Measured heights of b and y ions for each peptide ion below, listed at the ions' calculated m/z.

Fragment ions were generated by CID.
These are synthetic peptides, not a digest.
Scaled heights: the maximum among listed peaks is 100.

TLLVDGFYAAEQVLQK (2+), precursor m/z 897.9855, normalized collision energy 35
275.171 7 y2
328.223 16 b3
388.255 26 y3
427.292 7 b4
487.324 22 y4
525.285 1 y9(2+)
542.318 11 b5
598.819 8 y10(2+)
599.340 5 b6
615.382 25 y5
627.330 1 y11(2+)
684.843 1 y12(2+)
734.378 8 y13(2+)
744.425 49 y6
746.408 20 b7
790.920 21 y14(2+)
815.462 72 y7
847.462 3 y15(2+)
886.499 81 y8
909.472 6 b8
980.509 19 b9
1049.563 100 y9
1051.546 17 b10
1180.589 14 b11
1196.631 20 y10
1253.652 51 y11
1308.647 19 b12
1368.679 57 y12
1407.715 26 b13
1467.748 18 y13
1520.800 19 b14
1580.832 4 y14
1648.858 19 b15
1693.916 1 y15

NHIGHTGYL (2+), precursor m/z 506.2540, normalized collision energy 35
252.109 39 b2
280.140 1 b5(2+)
295.165 12 y2
324.161 1 y6(2+)
330.664 3 b6(2+)
352.187 2 y3
359.175 18 b7(2+)
365.193 22 b3
422.215 2 b4
440.707 100 b8(2+)
449.233 15 y8(2+)
453.234 11 y4
559.274 19 b5
590.293 3 y5
647.315 30 y6
660.321 8 b6
717.343 12 b7
760.399 46 y7
880.406 7 b8
897.458 1 y8

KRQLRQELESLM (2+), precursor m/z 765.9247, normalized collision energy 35
263.142 3 y2
285.203 6 b2
350.174 4 y3
405.756 4 b6(2+)
413.262 2 b3
470.278 42 b7(2+)
479.217 2 y4
503.255 2 y8(2+)
526.346 13 b4
526.820 13 b8(2+)
559.797 1 y9(2+)
591.341 100 b9(2+)
634.857 14 b10(2+)
682.447 36 b5
691.399 58 b11(2+)
701.877 44 y11(2+)
721.344 3 y6
810.506 3 b6
849.402 1 y7
939.548 5 b7
1005.503 5 y8
1052.632 1 b8
1118.587 8 y9
1181.675 1 b9
1246.646 19 y10
1268.707 1 b10
1381.791 1 b11
1402.747 1 y11

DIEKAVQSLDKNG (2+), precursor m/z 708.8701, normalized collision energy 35
229.118 6 b2
317.164 1 y6(2+)
318.177 19 y3
358.161 11 b3
381.193 2 y7(2+)
433.204 14 y4
436.230 2 b8(2+)
466.246 1 y9(2+)
486.256 11 b4
492.772 3 b9(2+)
530.293 27 y10(2+)
546.288 8 y5
550.285 1 b10(2+)
557.293 28 b5
594.815 28 y11(2+)
614.333 10 b11(2+)
633.320 63 y6
651.357 45 y12(2+)
656.361 41 b6
671.354 100 b12(2+)
761.379 16 y7
784.420 27 b7
860.447 32 y8
871.452 13 b8
931.484 45 y9
984.536 26 b9
1059.579 12 y10
1099.563 64 b10
1188.622 7 y11
1227.658 17 b11
1301.706 1 y12

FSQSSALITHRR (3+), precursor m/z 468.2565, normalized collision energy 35
166.114 1 y2(2+)
175.119 1 y1
235.108 10 b2
285.167 1 y4(2+)
331.220 1 y2
341.709 1 y5(2+)
363.166 1 b3
398.251 4 y6(2+)
433.770 4 y7(2+)
450.198 4 b4
477.286 7 y8(2+)
520.802 49 y9(2+)
537.230 1 b5
569.327 1 y4
584.831 100 y10(2+)
608.267 1 b6
614.825 1 b11(2+)
628.347 50 y11(2+)
682.411 1 y5
721.352 1 b7
795.495 1 y6
834.436 1 b8
866.532 1 y7

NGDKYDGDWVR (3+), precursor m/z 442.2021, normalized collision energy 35
137.597 1 y2(2+)
172.072 7 b2
175.119 17 y1
208.100 1 b4(2+)
230.637 34 y3(2+)
274.187 63 y2
287.099 2 b3
288.150 16 y4(2+)
289.632 3 b5(2+)
316.661 14 y5(2+)
347.146 12 b6(2+)
374.175 7 y6(2+)
375.656 5 b7(2+)
433.170 46 b8(2+)
455.706 11 y7(2+)
460.267 86 y3
519.754 11 y8(2+)
526.209 9 b9(2+)
575.294 19 y4
575.744 19 b10(2+)
577.267 57 y9(2+)
578.257 11 b5
605.778 100 y10(2+)
632.315 17 y5
693.284 5 b6
747.342 5 y6
750.305 3 b7
865.332 7 b8
910.405 3 y7
1038.500 1 y8
1051.412 1 b9

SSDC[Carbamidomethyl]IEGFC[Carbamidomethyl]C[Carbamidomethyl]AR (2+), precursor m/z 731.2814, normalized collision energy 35
246.156 5 y2
290.098 2 b3
406.187 16 y3
450.129 11 b4
450.179 11 y7(2+)
563.213 18 b5
566.217 62 y4
586.736 13 y9(2+)
644.249 12 y10(2+)
692.256 32 b6
713.286 73 y5
749.277 4 b7
770.307 100 y6
896.345 28 b8
899.350 85 y7
1012.434 22 y8
1056.376 10 b9
1172.465 4 y9
1216.407 5 b10
1287.444 11 b11
1287.491 11 y10